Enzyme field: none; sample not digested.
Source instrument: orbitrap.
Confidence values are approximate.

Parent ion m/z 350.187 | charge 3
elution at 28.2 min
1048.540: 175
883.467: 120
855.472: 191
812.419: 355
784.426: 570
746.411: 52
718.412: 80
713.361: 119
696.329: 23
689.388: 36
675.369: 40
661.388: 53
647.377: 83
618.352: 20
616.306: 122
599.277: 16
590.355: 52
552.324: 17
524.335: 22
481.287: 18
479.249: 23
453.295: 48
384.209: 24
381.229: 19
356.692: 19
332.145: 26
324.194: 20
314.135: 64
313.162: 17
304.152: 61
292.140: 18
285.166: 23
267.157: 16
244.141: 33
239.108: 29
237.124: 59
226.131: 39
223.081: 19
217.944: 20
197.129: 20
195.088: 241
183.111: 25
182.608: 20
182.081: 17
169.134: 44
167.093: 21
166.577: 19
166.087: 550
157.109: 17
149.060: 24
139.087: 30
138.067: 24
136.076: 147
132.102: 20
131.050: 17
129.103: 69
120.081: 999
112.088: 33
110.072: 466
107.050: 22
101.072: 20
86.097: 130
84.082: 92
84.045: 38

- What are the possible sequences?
  - HGHQRPVAF [99%]

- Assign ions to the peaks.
  84.045 imm Q-NH3, 101.072 imm Q, 110.072 imm H, 112.088 imm R-NH3, 120.081 imm F, 166.087 y1, 166.577 b3^2, 167.093 a2, 169.134 int. PV-CO, 195.088 b2, 197.129 int. PV, 237.124 y2, 285.166 int. QR, 304.152 a3, 314.135 b3-H2O, 332.145 b3, 479.249 int. GHQR, 481.287 int. QRPV, 599.277 b5-NH3, 616.306 b5, 696.329 b6-NH3, 713.361 b6, 855.472 a8, 883.467 b8, 1048.540 precursor

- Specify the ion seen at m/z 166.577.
  What appears at m/z 166.577 is b3^2, namely the first 3 residues (HGH), charge 2+.

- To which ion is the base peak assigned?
  The signal at m/z 120.081 is annotated imm F: the immonium ion of phenylalanine.